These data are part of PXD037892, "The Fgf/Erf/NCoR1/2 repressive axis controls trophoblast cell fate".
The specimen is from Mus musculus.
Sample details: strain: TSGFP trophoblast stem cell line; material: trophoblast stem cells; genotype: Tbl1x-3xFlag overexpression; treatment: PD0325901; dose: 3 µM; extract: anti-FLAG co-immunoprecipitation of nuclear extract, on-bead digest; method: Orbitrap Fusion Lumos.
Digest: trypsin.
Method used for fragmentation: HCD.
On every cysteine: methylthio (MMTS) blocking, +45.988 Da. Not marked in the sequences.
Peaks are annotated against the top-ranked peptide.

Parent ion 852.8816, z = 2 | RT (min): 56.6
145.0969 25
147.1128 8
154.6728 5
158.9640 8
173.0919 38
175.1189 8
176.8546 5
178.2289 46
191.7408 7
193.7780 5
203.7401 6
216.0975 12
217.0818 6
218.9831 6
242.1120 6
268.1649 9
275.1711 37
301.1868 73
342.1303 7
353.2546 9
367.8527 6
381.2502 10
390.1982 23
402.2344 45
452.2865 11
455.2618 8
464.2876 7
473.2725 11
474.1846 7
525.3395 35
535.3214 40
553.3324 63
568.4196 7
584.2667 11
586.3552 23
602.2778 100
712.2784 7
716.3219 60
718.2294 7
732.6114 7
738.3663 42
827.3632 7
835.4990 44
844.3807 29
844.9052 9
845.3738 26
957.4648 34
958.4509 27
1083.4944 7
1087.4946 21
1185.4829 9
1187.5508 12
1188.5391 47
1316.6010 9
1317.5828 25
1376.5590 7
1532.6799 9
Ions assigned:
147.1128: y1+
275.1711: y3+
390.1982: y4+
602.2778: y6+
716.3219: y7+
845.3738: y8+
958.4509: y9+
1087.4946: y10+
1188.5391: y11+
1317.5828: y12+
1532.6799: y14+
173.0919: b2+
584.2667: y6-H2O+
827.3632: y8-H2O+
242.1120: b3-H2O+
145.0969: a2+
216.0975: internal-SQ
Match: TASQETELQ(deam)NPDDGAK (80%)